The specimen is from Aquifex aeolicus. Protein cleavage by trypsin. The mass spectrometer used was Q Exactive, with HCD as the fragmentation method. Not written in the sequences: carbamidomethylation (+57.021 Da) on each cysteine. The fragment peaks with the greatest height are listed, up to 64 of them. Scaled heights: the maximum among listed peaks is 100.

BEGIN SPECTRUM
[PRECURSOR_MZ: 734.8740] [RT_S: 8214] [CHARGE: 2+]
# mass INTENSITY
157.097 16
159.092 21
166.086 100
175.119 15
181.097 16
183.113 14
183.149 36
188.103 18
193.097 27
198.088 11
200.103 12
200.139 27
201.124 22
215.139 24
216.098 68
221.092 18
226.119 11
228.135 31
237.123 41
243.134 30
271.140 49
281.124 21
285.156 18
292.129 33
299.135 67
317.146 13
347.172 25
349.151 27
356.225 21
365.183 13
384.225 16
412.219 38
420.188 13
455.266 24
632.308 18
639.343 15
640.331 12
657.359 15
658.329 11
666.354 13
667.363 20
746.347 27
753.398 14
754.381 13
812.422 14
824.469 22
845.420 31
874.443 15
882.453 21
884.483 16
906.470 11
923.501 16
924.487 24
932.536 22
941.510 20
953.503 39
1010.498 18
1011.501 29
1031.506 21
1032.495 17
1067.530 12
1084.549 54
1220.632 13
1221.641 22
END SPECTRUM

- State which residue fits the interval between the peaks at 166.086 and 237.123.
  Between the peaks lies a gap of 71.037, matching alanine (A), for which the residue mass is 71.037.

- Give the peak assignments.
  166.086 → y1 +F
237.123 → y2 +A
365.183 → y3 +Q
216.098 → b2 +NT
317.146 → b3 +T
657.359 → b7
884.483 → b9 +NL
941.510 → b10 +G
347.172 → y3-H2O
198.088 → b2-H2O
299.135 → b3-H2O
412.219 → b4-H2O
639.343 → b7-H2O
640.331 → b7-NH3
753.398 → b8-H2O
754.381 → b8-NH3
923.501 → b10-H2O
924.487 → b10-NH3
188.103 → a2
228.135 → IGG internal
285.156 → GIN internal
349.151 → GYQ internal
420.188 → GYQA internal

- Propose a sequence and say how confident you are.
  NTTIGGINLGYQAF
ID confidence: 0.99

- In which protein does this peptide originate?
  nicotinamidase (pncA, O67117), residues 144 to 157.

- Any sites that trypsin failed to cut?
  There are none.